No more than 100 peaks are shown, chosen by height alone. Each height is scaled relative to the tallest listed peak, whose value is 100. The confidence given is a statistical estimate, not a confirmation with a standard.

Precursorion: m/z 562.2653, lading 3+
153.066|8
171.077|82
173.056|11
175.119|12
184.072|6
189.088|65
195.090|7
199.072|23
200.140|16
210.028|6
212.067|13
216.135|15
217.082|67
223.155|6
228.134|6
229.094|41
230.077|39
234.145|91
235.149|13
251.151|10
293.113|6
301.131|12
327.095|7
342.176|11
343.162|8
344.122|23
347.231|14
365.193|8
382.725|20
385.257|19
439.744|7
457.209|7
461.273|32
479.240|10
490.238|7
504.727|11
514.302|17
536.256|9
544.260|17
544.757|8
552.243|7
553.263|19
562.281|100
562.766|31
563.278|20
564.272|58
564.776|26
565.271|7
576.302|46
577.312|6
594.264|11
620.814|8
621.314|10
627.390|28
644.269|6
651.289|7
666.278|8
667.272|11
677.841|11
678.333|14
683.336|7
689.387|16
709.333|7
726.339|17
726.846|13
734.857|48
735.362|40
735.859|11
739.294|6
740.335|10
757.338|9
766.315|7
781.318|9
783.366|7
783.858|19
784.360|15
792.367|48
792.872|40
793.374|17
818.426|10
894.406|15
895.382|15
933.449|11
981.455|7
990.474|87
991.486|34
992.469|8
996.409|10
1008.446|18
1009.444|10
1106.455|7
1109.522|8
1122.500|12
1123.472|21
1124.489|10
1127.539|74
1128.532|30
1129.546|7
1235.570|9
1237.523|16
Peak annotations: y2 at 234.145, y9 at 990.474, y10 at 1127.539, b2 at 217.082, a2 at 189.088, y10++ at 564.272, y13++ at 734.857, y14++ at 792.367, y5 at 576.302, int. NN at 229.094, y13++ iso1 at 735.362, y14++ iso1 at 792.872, int. DN at 230.077, y4 at 461.273, y10++ iso1 at 564.776, b2-H2O at 199.072, int. DNN at 344.122, y14-NH3++ at 783.858, y13-NH3++ at 726.339, y14++ iso2 at 793.374, y6 at 689.387, int. NI-CO at 200.140, y2-H2O at 216.135, y14-NH3++ iso1 at 784.360, y3 at 347.231, y13-NH3++ iso1 at 726.846, y2 iso1 at 235.149, int. NNI at 342.176, y8 at 933.449, y13++ iso2 at 735.859, int. GD at 173.056, y12++ at 677.841, b9 at 996.409, y7 at 818.426, y11++ iso1 at 621.314, int. NNIH at 479.240, int. IH at 251.151, y11++ at 620.814, int. IDN at 343.162, y10-H2O at 1109.522, int. NIH at 365.193, y13+++ at 490.238, y14-H2O++ at 783.366, int. HG at 195.090, int. DNNI at 457.209, int. NI at 228.134, int. IH-CO at 223.155
Interpretation: TDNNIHGDEIDNISK (confidence 0.99)
Modified residues: none
Elemental formula: C68H109N21O29
Mass error: +2.4 ppm
Backbone bonds with an ion: 13 of 14
Residues the ladder does not order: S14-K15

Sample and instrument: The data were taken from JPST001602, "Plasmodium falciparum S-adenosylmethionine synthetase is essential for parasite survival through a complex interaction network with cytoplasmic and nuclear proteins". Digest: trypsin. Fragmentation was done with HCD.